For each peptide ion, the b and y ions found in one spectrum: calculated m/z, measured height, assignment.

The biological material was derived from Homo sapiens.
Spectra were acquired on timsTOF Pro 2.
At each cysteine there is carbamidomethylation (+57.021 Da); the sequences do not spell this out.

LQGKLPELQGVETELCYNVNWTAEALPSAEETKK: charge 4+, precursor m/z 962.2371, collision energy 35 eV
(445.235,70) [y8^2]
(504.298,46) [b9^2]
(505.298,79) [y4]
(532.809,82) [b10^2]
(540.350,58) [b5]
(582.343,74) [b11^2]
(601.817,39) [y11^2]
(637.335,57) [y12^2]
(637.403,38) [b6]
(646.864,31) [b12^2]
(761.909,66) [b14^2]
(766.446,51) [b7]
(792.410,56) [y7]
(818.451,100) [b15^2]
(837.920,32) [y15^2]
(879.530,43) [b8]
(889.463,18) [y8]
(898.467,50) [b16^2]
(944.476,51) [y17^2]
(979.998,72) [b17^2]
(1002.547,28) [y9]
(1026.008,40) [y18^2]
(1064.610,31) [b10]
(1073.584,4) [y10]
(1106.023,45) [y19^2]
(1162.565,63) [y20^2]
(1163.678,27) [b11]
(1202.626,57) [y11]
(1227.086,20) [y21^2]
(1277.610,25) [y22^2]
(1292.721,38) [b12]
(1342.131,66) [y23^2]
(1420.176,41) [y25^2]

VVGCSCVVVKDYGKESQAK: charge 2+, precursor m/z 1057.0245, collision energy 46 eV
(346.208,100) [y3]
(433.241,48) [y4]
(663.259,53) [b6]
(690.378,68) [y6]
(861.396,81) [b8]
(910.463,21) [y8]
(1025.490,47) [y9]
(1351.722,21) [y12]

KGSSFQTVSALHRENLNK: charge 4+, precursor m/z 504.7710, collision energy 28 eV
(273.156,52) [b3]
(360.188,56) [b4]
(374.240,43) [y3]
(507.256,36) [b5]
(512.288,44) [y8^2]
(547.807,73) [y9^2]
(553.796,54) [b11^2]
(591.323,100) [y10^2]
(635.315,40) [b6]
(640.857,30) [y11^2]
(691.381,50) [y12^2]
(736.362,36) [b7]
(755.410,23) [y13^2]
(835.431,15) [b8]
(1023.569,41) [y8]
(1094.607,4) [y9]
(1181.639,52) [y10]

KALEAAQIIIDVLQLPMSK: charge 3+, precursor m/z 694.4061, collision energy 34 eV
(356.703,75) [b7^2]
(365.185,38) [y3]
(413.245,58) [b8^2]
(442.266,47) [b4]
(462.238,55) [y4]
(469.787,79) [b9^2]
(526.329,30) [b10^2]
(572.326,38) [y10^2]
(575.322,90) [y5]
(583.843,50) [b11^2]
(584.340,50) [b6]
(628.868,55) [y11^2]
(633.377,49) [b12^2]
(703.381,80) [y6]
(712.399,100) [b7]
(810.490,43) [b15^2]
(816.465,75) [y7]
(825.483,100) [b8]
(915.533,69) [y8]
(938.567,30) [b9]
(1030.560,39) [y9]
(1143.644,38) [y10]
(1166.678,21) [b11]
(1256.728,19) [y11]
(1265.746,32) [b12]
(1369.812,43) [y12]
(1378.830,5) [b13]

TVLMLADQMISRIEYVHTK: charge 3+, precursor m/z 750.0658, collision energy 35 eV
(314.207,24) [b3]
(385.219,33) [y3]
(445.243,8) [y7^2]
(445.248,29) [b4]
(484.288,44) [y4]
(558.332,10) [b5]
(566.809,37) [y9^2]
(623.351,47) [y10^2]
(647.351,31) [y5]
(680.360,26) [b12^2]
(744.396,49) [b7]
(752.901,39) [y12^2]
(776.394,22) [y6]
(801.423,25) [b14^2]
(810.414,50) [y13^2]
(845.933,59) [y14^2]
(889.478,22) [y7]
(902.475,59) [y15^2]
(932.489,19) [b16^2]
(967.995,63) [y16^2]
(1003.495,43) [b9]
(1024.537,100) [y17^2]
(1074.071,37) [y18^2]
(1132.611,21) [y9]

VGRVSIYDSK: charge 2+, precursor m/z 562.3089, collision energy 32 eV
(234.145,15) [y2]
(313.198,25) [b3]
(349.172,22) [y3]
(499.299,19) [b5]
(612.383,29) [b6]
(712.351,16) [y6]
(775.446,22) [b7]
(811.420,6) [y7]
(890.473,100) [b8]
(967.521,14) [y8]
(977.505,14) [b9]

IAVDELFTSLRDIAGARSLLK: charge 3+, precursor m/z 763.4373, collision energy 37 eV
(399.224,55) [b4]
(460.313,46) [y4]
(464.801,4) [y9^2]
(528.266,39) [b5]
(600.365,35) [y11^2]
(623.346,67) [b11^2]
(641.350,27) [b6]
(656.907,50) [y12^2]
(680.859,30) [b12^2]
(700.423,51) [y13^2]
(744.473,41) [y7]
(750.946,45) [y14^2]
(788.419,35) [b7]
(815.510,53) [y8]
(824.481,100) [y15^2]
(881.023,49) [y16^2]
(928.594,35) [y9]
(945.544,48) [y17^2]
(976.499,26) [b9]
(1003.057,93) [y18^2]
(1015.057,19) [b19^2]
(1043.621,26) [y10]
(1052.592,76) [y19^2]
(1071.599,28) [b20^2]
(1088.110,29) [y20^2]

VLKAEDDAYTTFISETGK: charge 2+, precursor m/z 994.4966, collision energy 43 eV
(434.225,82) [y4]
(521.257,82) [y5]
(634.341,83) [y6]
(656.361,77) [b6]
(771.388,100) [b7]
(781.409,58) [y7]
(882.457,59) [y8]
(983.504,54) [y9]
(1106.536,52) [b10]
(1146.568,96) [y10]
(1332.632,77) [y12]
(1354.652,30) [b12]
(1447.659,53) [y13]
(1554.769,52) [b14]
(1576.701,10) [y14]
(1647.738,51) [y15]

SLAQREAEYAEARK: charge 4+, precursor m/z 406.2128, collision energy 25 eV
(303.214,58) [y2]
(374.251,100) [y3]
(503.294,79) [y4]
(556.320,32) [b5]
(574.331,57) [y5]
(611.812,68) [y10^2]
(711.360,38) [y12^2]
(737.394,51) [y6]
(866.437,30) [y7]
(885.442,20) [b8]
(1066.516,59) [y9]

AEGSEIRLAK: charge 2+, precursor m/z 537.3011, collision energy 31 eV
(201.087,7) [b2]
(218.150,7) [y2]
(258.108,13) [b3]
(331.234,5) [y3]
(345.140,11) [b4]
(474.183,7) [b5]
(487.335,3) [y4]
(600.419,24) [y5]
(729.462,27) [y6]
(743.368,16) [b7]
(816.494,11) [y7]
(856.452,6) [b8]
(873.515,100) [y8]
(927.489,22) [b9]
(1002.558,6) [y9]

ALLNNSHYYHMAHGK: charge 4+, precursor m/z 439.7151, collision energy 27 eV
(341.193,100) [y3]
(412.230,33) [y4]
(503.732,68) [y8^2]
(543.271,92) [y5]
(572.261,79) [y9^2]
(613.330,6) [b6]
(615.777,94) [y10^2]
(672.799,70) [y11^2]
(672.811,51) [b11^2]
(680.330,55) [y6]
(729.820,59) [y12^2]
(805.370,71) [b14^2]
(843.393,64) [y7]
(1006.456,12) [y8]
(1143.515,44) [y9]
(1230.547,16) [y10]